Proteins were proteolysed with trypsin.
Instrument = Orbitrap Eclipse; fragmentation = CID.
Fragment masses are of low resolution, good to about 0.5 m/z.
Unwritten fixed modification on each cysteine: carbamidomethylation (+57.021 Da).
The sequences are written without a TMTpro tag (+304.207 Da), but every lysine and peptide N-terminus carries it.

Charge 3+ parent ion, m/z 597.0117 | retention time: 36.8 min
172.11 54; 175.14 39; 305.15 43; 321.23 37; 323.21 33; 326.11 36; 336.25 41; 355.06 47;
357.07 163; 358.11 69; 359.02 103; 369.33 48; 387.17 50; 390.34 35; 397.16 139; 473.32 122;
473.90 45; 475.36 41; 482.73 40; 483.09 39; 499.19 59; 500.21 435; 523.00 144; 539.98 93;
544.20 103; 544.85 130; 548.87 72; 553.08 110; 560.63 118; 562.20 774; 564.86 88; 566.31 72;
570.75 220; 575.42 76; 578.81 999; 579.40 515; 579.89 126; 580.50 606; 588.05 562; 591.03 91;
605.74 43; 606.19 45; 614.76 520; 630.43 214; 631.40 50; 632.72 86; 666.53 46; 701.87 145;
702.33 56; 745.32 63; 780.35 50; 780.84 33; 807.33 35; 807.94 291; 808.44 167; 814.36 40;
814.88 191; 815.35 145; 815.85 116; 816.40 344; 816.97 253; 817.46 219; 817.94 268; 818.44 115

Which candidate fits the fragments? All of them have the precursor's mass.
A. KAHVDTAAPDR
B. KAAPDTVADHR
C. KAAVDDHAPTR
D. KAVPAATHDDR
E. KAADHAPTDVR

Selected: A, KAHVDTAAPDR.

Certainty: secure, 99%
Ions assigned: y1 (175.14) | y3 (387.17) | b3++ (473.32) | b4++ (523.00) | b5++ (580.50) | prec-H2O+++ (591.03) | y6 (630.43) | y6 iso1 (631.40) | b7++ (666.53) | b8++ (701.87) | y7 (745.32) | b10++ (807.94)